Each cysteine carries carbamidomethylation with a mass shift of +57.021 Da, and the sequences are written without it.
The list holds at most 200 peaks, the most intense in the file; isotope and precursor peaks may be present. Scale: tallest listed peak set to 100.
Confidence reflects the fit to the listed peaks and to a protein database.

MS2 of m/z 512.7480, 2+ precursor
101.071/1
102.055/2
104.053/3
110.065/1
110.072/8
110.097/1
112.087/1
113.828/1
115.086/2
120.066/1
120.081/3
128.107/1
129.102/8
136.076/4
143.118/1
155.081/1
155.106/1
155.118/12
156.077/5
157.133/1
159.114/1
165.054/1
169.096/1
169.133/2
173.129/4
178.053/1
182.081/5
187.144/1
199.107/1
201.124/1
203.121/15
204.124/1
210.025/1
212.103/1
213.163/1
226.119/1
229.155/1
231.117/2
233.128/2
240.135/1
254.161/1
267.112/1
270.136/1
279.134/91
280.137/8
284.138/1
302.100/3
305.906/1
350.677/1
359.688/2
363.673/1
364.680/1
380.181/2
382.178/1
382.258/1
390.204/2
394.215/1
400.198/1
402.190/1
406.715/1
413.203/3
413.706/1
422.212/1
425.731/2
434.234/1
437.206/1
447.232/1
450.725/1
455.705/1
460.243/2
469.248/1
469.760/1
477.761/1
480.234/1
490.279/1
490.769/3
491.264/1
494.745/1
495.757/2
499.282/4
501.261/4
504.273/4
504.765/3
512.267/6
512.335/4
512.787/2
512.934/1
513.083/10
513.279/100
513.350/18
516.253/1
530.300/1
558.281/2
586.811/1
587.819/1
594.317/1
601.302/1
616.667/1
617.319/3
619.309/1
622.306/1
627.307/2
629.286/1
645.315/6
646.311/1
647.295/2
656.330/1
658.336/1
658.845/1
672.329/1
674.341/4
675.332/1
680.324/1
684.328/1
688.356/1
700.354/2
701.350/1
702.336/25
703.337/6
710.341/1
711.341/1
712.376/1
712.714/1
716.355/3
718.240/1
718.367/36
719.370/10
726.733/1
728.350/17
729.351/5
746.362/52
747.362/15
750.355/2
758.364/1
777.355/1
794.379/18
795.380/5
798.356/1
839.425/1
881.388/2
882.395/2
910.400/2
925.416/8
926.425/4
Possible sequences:
#1 VMNRGSTPY | firm, 99%
PTMs: none
Elemental formula: C43H69N13O14S
Error: +0.7 ppm
Explained intensity: 49%
From protein: Acetyl-CoA acetyltransferase, mitochondrial (ACAT1, P24752)
Location: 162-170
Organism: Homo sapiens
Neutral mass: 1023.481 Da
Order taken from the database: N3-R4
Assignments:
104.053  immonium M
112.087  immonium R-NH3
136.076  immonium Y
182.081  y1+
199.107  int. TP
203.121  a2+
204.124  a2+ isotope
231.117  b2+
279.134  y2+
280.137  y2+ isotope
380.181  y3+
402.190  int. MNR
413.203  b8-H2O++
413.706  b8-H2O++ isotope
422.212  b8++
501.261  b4+
558.281  b5+
617.319  a6+
627.307  b6-H2O+
645.315  b6+
718.367  a7+
719.370  a7+ isotope
728.350  b7-H2O+
729.351  b7-H2O+ isotope
746.362  b7+
747.362  b7+ isotope
777.355  y7-NH3+
794.379  y7+
795.380  y7+ isotope
925.416  y8+
926.425  y8+ isotope

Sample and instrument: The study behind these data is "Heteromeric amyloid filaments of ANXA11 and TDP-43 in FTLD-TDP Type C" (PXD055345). Source species: Homo sapiens. Sample conditions: material: prefrontal cortex, sarkosyl-insoluble filament extract; clinical group: FTLD-TDP type C; extract: sarkosyl-insoluble, chymotrypsin digest; fraction: 2. Enzyme: chymotrypsin. Mass spectrometer: Q Exactive Plus. Fragmentation method: HCD.